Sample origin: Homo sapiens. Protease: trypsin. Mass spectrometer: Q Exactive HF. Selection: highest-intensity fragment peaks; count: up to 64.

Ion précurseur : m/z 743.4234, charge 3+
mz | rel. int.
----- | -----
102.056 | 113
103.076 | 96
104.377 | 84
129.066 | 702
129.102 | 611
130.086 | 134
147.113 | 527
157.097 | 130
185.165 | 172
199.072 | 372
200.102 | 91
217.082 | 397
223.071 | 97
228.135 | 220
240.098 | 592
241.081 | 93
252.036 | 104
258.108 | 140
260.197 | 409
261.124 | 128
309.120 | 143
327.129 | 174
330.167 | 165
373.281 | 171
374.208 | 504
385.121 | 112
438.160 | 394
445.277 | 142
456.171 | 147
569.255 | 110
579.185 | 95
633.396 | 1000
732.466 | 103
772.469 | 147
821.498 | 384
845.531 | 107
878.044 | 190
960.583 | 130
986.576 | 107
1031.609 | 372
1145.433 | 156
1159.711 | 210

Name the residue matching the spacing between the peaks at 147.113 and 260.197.
A difference of 113.084 is observed; it matches leucine or isoleucine (L/I), residue mass 113.084.

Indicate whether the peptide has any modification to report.
Negative.

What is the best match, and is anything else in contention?
EQSELVAQALKADLVPYLLK (0.99)

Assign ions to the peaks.
a1 102.056; y1-H2O 129.102; y1-NH3 130.086; y1 147.113; internal SE-H2O 199.072; internal AQ 200.102; internal SE 217.082; b2-H2O 240.098; b2-NH3 241.081; b2 258.108; y2 260.197; internal PY 261.124; b3-H2O 327.129; internal SEL 330.167; y3 373.281; internal PYL 374.208; b4-H2O 456.171; b5-H2O 569.255; y5 633.396; y6 732.466; y15++ 821.498; y16++ 878.044; y8 960.583; y9 1031.609; y10 1159.711

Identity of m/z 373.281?
The peak at m/z 373.281 is the ion y3, which here means the last 3 residues (LLK), charge 1+.

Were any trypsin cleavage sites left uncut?
Number missed: 1, directly after K11.

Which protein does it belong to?
DnaJ homolog subfamily C member 13 (DNAJC13, O75165), residues 2120 to 2139.

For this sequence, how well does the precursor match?
With a calculated m/z of 743.4227, the error comes to +0.9 ppm.